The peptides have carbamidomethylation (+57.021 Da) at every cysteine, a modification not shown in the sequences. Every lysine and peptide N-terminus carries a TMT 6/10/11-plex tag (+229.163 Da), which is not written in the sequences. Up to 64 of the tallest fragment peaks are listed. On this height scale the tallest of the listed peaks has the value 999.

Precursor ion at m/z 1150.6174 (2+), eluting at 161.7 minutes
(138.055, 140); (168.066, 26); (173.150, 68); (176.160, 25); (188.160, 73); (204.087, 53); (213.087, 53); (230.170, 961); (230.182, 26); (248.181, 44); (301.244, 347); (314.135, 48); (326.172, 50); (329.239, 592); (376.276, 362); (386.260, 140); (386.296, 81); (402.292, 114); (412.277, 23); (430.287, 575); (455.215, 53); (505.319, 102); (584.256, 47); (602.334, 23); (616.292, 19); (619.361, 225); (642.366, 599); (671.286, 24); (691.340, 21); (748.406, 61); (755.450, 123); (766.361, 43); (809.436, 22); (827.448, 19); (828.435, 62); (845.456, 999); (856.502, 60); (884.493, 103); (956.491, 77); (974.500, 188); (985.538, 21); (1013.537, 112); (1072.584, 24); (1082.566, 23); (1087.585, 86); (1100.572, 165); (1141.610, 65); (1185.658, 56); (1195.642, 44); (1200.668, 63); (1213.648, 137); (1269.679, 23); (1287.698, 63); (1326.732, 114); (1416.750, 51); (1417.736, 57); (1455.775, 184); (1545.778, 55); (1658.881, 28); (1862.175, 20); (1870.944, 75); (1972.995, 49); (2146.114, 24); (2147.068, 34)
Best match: VTPDIEESLLEPENEK
P(correct): 0.99
Modified residues: only the fixed ones
Chemical formula: C95[13C]8H168N20[15N]2O36
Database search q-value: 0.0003
Protein match: Scaffold attachment factor B2 (SAFB2, Q14151)
Residues: 200-215
Protein's organism: Homo sapiens
Stretches of unproven order: P3-D4
Annotated peaks:
(138.055, 140) none; (168.066, 26) none; (173.150, 68) none; (176.160, 25) none; (188.160, 73) none; (204.087, 53) none; (213.087, 53) PD internal; (230.170, 961) intact tag; (230.182, 26) none; (248.181, 44) none; (301.244, 347) a1; (314.135, 48) TPD internal; (326.172, 50) PDI internal; (329.239, 592) b1; (376.276, 362) y1; (386.260, 140) none; (386.296, 81) none; (402.292, 114) a2; (412.277, 23) b2-H2O; (430.287, 575) b2; (455.215, 53) PDIE internal; (505.319, 102) y2; (584.256, 47) PDIEE internal; (602.334, 23) y3-NH3; (616.292, 19) none; (619.361, 225) y3; (642.366, 599) b4; (671.286, 24) PDIEES internal; (691.340, 21) none; (748.406, 61) y4; (755.450, 123) b5; (766.361, 43) none; (809.436, 22) none; (827.448, 19) y5-H2O; (828.435, 62) y5-NH3; (845.456, 999) y5; (856.502, 60) a6; (884.493, 103) b6; (956.491, 77) y6-H2O; (974.500, 188) y6; (985.538, 21) a7; (1013.537, 112) b7; (1072.584, 24) none; (1082.566, 23) b8-H2O; (1087.585, 86) y7; (1100.572, 165) b8; (1141.610, 65) p-H2O 2+; (1185.658, 56) a9; (1195.642, 44) b9-H2O; (1200.668, 63) y8; (1213.648, 137) b9; (1269.679, 23) y9-H2O; (1287.698, 63) y9; (1326.732, 114) b10; (1416.750, 51) y10; (1417.736, 57) none; (1455.775, 184) b11; (1545.778, 55) y11; (1658.881, 28) y12; (1862.175, 20) none; (1870.944, 75) y14; (1972.995, 49) none; (2146.114, 24) none; (2147.068, 34) none

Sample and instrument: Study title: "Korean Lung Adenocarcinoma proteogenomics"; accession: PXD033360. Material from Homo sapiens was analysed. Experimental condition: material: lung tissue; clinical group: never-smoker lung adenocarcinoma without EGFR or ALK alteration; extract: tryptic peptides, high-pH reversed-phase fraction, global proteome; fraction: 12. The protease used was trypsin. Peptides were fragmented with HCD and the spectra were recorded on Q Exactive.